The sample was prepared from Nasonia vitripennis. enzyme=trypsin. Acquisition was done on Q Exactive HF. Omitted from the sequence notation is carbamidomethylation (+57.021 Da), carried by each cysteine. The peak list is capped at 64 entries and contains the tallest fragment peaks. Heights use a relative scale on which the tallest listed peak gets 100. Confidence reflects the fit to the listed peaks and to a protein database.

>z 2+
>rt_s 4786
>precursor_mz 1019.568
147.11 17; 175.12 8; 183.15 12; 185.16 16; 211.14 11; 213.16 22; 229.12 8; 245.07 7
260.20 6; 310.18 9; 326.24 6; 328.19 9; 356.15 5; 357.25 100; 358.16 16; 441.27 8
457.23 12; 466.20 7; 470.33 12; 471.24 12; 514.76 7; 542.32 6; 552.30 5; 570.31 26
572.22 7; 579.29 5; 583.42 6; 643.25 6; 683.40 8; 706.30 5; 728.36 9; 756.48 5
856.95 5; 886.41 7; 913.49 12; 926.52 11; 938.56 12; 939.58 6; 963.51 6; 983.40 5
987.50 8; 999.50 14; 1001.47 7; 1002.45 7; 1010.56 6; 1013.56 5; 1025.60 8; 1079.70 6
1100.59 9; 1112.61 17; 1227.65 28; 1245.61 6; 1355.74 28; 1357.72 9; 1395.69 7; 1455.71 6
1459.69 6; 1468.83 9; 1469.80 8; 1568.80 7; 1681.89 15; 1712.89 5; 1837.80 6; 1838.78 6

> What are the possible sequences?
IVLDEIKDSSPEELLPLK
Probability correct: 0.99
Not ruled out: n/a

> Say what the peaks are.
y1 +K at 147.11, y2 +L at 260.20, y3 +P at 357.25, y4 +L at 470.33, y5 +L at 583.42, y8 +PEE at 938.56, y9 +S at 1025.60, y10 +S at 1112.61, y11 +D at 1227.65, y12 +K at 1355.74, y13 +I at 1468.83, y15 +DE at 1712.89, y15 2+ at 856.95, y16 2+ +L at 913.49, b2 +IV at 213.16, b3 +L at 326.24, b4 +D at 441.27, b5 +E at 570.31, b6 +I at 683.40, b8 +KD at 926.52, b9 +S at 1013.56, b10 +S at 1100.59, b13 +PEE at 1455.71, b13 2+ at 728.36, b14 +L at 1568.80, b15 +L at 1681.89, b5-H2O at 552.30, a2 at 185.16, parent-H2O 2+ at 1010.56, LP-CO internal at 183.15, LP internal at 211.14, LD internal at 229.12, DE internal at 245.07, VLD internal at 328.19, PEE internal at 356.15, LDE internal at 358.16, VLDE internal at 457.23, LDEI internal at 471.24